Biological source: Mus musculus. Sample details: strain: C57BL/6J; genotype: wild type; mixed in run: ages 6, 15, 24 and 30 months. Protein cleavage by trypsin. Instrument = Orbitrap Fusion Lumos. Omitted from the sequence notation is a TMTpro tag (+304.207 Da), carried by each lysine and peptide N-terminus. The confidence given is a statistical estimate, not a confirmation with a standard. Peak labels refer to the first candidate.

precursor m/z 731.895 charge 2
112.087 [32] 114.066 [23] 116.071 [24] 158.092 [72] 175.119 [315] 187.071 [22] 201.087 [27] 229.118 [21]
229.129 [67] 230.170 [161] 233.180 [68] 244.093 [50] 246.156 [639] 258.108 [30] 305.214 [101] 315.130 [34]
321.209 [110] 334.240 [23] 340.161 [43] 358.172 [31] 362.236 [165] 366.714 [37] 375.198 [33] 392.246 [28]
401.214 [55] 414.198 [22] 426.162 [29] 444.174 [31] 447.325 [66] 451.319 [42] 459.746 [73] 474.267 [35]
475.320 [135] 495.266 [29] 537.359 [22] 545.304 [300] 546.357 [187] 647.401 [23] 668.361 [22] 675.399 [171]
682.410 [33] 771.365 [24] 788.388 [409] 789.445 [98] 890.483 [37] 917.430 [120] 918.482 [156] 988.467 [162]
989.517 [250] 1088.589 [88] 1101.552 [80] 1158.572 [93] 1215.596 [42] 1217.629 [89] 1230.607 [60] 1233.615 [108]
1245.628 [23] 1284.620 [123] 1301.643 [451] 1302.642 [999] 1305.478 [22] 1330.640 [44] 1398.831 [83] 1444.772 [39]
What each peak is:
mz,ion
112.087,immonium R-NH3
158.092,y1-NH3
175.119,y1
187.071,int(EG)
201.087,int(AE)
229.118,int(VE)
229.129,y2-NH3
244.093,int(EGG)
246.156,y2
258.108,int(AEG)
305.214,intact tag
315.130,int(AEGG)
334.240,a1
358.172,y3-NH3
362.236,b1
375.198,y3
447.325,a2
474.267,y4
475.320,b2
545.304,y5
546.357,b3
647.401,a4
675.399,b4
771.365,y8-NH3
788.388,y8
789.445,b6
890.483,a7
917.430,y9
918.482,b7
988.467,y10
989.517,b8
1088.589,b9
1101.552,y11
1217.629,b10
Sequence: GLAEGGEAVEAR
Reliability: confident, 99%
Could also be: none close
Modifications: only the fixed ones; Elemental formula: C55[13C]7H104N16[15N]2O22; Theoretical neutral mass: 1461.7748 Da; Backbone bonds with an ion: 10 of 11; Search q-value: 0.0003; Taxon: Mus musculus; Precursor neutral mass: 1461.775 Da